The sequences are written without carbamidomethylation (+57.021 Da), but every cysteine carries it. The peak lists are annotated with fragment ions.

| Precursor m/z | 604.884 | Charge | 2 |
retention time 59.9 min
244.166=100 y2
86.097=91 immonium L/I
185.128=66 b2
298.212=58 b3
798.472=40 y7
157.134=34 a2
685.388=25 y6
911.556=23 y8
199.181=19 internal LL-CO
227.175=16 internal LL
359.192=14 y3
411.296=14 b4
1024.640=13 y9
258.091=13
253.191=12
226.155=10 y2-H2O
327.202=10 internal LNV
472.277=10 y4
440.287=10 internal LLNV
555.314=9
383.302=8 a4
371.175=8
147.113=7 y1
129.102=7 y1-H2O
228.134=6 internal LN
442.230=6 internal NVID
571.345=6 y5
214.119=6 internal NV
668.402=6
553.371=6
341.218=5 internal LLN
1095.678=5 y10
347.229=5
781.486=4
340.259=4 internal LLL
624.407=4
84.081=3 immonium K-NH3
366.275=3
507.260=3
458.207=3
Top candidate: LALLLNVIDPK (confidence 99%)
Modified residues: none; Elemental formula: C57H101N13O15; Theoretical neutral mass: 1207.7540 Da; Cleavages seen: 10 of 10; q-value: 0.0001; Protein's organism: Synechocystis sp.; Precursor neutral mass: 1207.753 Da; Order not fixed by the main ion series: none

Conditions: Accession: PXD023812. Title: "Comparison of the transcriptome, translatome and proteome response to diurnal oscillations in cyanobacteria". The biological material was derived from Synechocystis sp. PCC 6803 substr. GT-I. Sample details: strain: PCC 6803 substrain GT-I; material: cells; medium: BG-11; setting: turbidostat photobioreactor, artificial day-night light regime, 7% CO2. Protein digestion was performed with trypsin. The measurements used Q Exactive HF as the mass spectrometer and HCD for fragmentation.